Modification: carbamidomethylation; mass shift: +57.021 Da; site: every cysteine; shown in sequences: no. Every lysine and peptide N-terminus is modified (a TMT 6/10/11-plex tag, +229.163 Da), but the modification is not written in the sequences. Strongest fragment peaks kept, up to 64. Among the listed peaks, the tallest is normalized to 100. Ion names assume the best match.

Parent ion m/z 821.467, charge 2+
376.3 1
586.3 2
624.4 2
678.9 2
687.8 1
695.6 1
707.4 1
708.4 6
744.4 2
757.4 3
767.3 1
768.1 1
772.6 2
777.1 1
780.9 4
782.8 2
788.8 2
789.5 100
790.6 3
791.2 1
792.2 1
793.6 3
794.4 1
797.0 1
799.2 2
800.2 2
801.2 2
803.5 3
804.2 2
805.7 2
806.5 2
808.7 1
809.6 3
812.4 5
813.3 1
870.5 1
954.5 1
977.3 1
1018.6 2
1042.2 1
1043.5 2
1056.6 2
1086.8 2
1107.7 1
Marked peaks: 624.4 y3 +FTK, 586.3 b3 +LNE, 772.6 b5 +SV, 744.4 a5, 812.4 parent-H2O 2+
Putative IDs:
- LNESVM[Oxidation]VFTK (confidence 90%)
Mods: oxidation on M6 | Elemental formula: C68[13C]8H126N14[15N]2O21S | Intensity explained: 7% | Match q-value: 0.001

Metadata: The sample under study is from Homo sapiens. Sample details: fraction: 17. Proteolytic enzyme: trypsin. The instrument in this experiment was Orbitrap Fusion Lumos; ions were fragmented by CID. MS2 resolution: low (0.5 m/z tolerance).